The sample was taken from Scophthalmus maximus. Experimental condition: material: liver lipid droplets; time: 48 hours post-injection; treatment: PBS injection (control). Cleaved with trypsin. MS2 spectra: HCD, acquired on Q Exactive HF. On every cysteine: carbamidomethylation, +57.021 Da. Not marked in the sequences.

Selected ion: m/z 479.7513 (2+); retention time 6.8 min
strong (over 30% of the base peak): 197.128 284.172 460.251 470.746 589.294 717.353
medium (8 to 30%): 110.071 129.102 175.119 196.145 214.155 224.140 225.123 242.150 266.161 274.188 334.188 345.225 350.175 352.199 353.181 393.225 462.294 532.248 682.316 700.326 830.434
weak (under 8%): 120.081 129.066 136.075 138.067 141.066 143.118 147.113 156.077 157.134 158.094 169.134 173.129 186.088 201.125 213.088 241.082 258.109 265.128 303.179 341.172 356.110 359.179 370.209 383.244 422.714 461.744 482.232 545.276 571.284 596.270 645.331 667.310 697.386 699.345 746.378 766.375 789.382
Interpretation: QLQEDAVR [99%]
Theoretical neutral mass: 957.4880 Da | Backbone bonds with an ion: 7 of 7
Identified fragments: 175.119 y1; 274.188 y2; 345.225 y3; 460.251 y4; 589.294 y5; 717.353 y6; 359.179 y6++; 830.434 y7; 242.150 b2; 370.209 b3; 158.094 y1-NH3; 571.284 y5-H2O; 699.345 y6-H2O; 700.326 y6-NH3; 350.175 y6-H2O++; 224.140 b2-H2O; 225.123 b2-NH3; 352.199 b3-H2O; 353.181 b3-NH3; 596.270 b5-H2O; 667.310 b6-H2O; 766.375 b7-H2O; 214.155 a2; 470.746 precursor-H2O++; 258.109 QE internal